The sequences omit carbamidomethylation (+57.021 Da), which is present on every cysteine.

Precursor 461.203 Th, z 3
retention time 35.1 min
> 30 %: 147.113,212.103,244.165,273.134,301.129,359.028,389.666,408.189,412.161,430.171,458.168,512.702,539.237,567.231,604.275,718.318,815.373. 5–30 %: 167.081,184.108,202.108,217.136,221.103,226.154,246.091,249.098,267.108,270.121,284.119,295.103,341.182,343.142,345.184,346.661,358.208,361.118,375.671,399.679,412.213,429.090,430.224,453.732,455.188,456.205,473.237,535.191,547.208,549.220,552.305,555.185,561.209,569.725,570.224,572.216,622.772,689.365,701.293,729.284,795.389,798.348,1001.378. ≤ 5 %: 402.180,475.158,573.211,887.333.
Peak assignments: 147.113 [y1], 244.165 [y2], 358.208 [y3], 473.237 [y4], 604.275 [y5], 718.318 [y6], 815.373 [y7], 408.189 [y7^2], 622.772 [y10^2], 301.129 [b2], 430.171 [b3], 567.231 [b4], 284.119 [b4^2], 389.666 [b6^2], 455.188 [b7^2], 512.702 [b8^2], 569.725 [b9^2], 226.154 [y2-18], 341.182 [y3-17], 456.205 [y4-17], 701.293 [y6-17], 798.348 [y7-17], 399.679 [y7-17^2], 412.161 [b3-18], 549.220 [b4-18], 561.209 [b9-17^2], 273.134 [a2], 402.180 [a3], 539.237 [a4], 184.108 [PN-28 internal], 212.103 [PN internal], 246.091 [NM internal], 249.098 [EH-18 internal], 267.108 [EH internal], 343.142 [PNM internal], 361.118 [NMD internal], 458.168 [PNMD internal], 475.158 [NMDN internal], 572.216 [PNMDN internal], 570.224 [b9^2 iso1]
ID: HYEHPNMDNPK, confident
Mods: none
Molecular formula: C59H84N18O19S
Theoretical neutral mass: 1380.5881 Da
Matched intensity: 81%
Backbone bonds with an ion: 10 of 10
Protein match: 2-oxoadipate dioxygenase/decarboxylase (B9G79_07120, A0A1Z3N7B6)
Location: 82-92
Organism: Bdellovibrio bacteriovorus
Neutral mass: 1380.587 Da
Stretches of unproven order: none

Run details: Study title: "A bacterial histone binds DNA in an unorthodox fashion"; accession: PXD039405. Recorded for this sample: organism: Bdellovibrio bacteriovorus; material: cells; extract: whole cell extract; method: Q Exactive, HCD, 120 min gradient. Enzyme: trypsin. Fragmentation mode: HCD.